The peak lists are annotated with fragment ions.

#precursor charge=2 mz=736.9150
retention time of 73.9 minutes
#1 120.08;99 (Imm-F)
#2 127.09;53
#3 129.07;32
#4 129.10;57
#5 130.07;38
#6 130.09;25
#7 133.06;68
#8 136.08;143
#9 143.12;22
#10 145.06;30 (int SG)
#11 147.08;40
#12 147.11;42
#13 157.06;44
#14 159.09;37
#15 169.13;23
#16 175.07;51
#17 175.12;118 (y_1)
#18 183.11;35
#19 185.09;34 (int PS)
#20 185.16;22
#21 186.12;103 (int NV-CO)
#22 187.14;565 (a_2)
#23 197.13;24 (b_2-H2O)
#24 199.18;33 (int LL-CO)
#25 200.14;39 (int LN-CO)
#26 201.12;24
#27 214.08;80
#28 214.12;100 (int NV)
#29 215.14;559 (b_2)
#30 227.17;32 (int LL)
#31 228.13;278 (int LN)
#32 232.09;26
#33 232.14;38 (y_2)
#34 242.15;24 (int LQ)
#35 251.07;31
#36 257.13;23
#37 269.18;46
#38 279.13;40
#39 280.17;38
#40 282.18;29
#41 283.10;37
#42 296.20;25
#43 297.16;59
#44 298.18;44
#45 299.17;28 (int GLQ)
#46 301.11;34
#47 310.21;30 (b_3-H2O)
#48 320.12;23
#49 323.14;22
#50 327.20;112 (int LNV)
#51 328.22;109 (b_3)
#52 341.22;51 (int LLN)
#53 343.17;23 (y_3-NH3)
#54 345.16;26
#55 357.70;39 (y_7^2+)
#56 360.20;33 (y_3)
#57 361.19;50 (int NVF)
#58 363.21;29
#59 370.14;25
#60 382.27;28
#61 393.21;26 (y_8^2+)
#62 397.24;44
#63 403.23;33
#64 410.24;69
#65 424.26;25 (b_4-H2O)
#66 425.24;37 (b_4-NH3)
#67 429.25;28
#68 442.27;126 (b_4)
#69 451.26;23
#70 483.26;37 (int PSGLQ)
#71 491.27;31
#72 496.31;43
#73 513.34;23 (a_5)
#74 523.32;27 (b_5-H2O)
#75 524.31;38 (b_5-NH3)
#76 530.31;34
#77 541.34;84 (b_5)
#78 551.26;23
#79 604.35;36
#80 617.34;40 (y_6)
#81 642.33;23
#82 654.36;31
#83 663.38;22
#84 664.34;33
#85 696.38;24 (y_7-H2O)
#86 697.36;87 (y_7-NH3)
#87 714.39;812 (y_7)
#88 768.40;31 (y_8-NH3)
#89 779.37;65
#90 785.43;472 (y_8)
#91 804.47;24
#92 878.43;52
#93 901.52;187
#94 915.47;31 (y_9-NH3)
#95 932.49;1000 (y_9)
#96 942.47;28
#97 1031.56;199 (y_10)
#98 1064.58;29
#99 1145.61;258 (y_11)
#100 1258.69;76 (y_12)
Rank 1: TLLNVFAPSGLQGR
Assignment confidence: 99%
PTMs: none; Formula: C66H109N19O19; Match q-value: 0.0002; Taxon: Salpingoeca rosetta; Observed mass: 1471.815 Da
Likely also present: LGEHNIDVLEGNEQFINAAK, 3+, precursor 737.71. Ions: y_1 147.11, y_4 403.23, b_5 551.26, y_6 663.38, b_6 664.34, b_7 779.37, b_8 878.43

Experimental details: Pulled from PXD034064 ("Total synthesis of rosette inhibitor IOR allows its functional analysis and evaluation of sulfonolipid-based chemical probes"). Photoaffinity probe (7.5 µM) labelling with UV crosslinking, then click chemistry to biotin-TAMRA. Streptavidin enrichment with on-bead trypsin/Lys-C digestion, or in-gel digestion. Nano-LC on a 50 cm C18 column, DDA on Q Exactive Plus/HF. Peptides were generated by digestion with trypsin.